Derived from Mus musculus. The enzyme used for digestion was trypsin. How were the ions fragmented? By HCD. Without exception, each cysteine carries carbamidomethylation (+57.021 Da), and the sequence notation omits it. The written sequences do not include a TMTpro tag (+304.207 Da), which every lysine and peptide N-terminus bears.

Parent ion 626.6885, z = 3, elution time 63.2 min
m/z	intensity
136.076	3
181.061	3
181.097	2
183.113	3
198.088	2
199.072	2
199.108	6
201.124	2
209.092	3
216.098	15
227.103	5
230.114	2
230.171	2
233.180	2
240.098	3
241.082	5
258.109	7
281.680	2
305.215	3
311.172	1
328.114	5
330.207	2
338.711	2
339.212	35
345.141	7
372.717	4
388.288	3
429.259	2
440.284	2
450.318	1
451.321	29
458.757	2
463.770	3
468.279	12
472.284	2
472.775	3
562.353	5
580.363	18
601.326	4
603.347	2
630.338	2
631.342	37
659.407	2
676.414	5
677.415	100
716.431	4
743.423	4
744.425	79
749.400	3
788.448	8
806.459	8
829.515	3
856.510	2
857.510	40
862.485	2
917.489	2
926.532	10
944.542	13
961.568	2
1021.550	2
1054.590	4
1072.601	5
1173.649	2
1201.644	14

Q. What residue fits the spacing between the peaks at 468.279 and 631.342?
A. A residue mass of 163.063, that of tyrosine (Y), matches the observed gap of 163.063.

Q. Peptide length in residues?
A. The peptide is 10 residues long.

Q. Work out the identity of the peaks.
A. 451.321: y1; 580.363: y2; 677.415: y3; 339.212: y3(2+); 806.459: y4; 1021.550: y6; 468.279: b1; 631.342: b2; 744.425: b3; 857.510: b4; 944.542: b5; 1072.601: b6; 1201.644: b7; 562.353: y2-18; 281.680: y2-18(2+); 659.407: y3-18; 330.207: y3-18(2+); 788.448: y4-18; 917.489: y5-17; 458.757: y5-18(2+); 926.532: b5-18; 1054.590: b6-18; 440.284: a1; 603.347: a2; 716.431: a3; 829.515: a4; 1173.649: a7; 183.113: int. LS-18; 198.088: int. SQ-18; 199.108: int. EP-28; 201.124: int. LS; 209.092: int. EP-18; 216.098: int. SQ; 227.103: int. EP; 230.114: int. QE-28; 240.098: int. QE-18; 258.109: int. QE; 345.141: int. SQE; 136.076: imm(Y); 305.215: cleaved tag

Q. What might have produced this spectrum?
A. YYLLSQEPEK 0.99

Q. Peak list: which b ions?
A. b1, b2, b3, b4, b5, b6 and b7.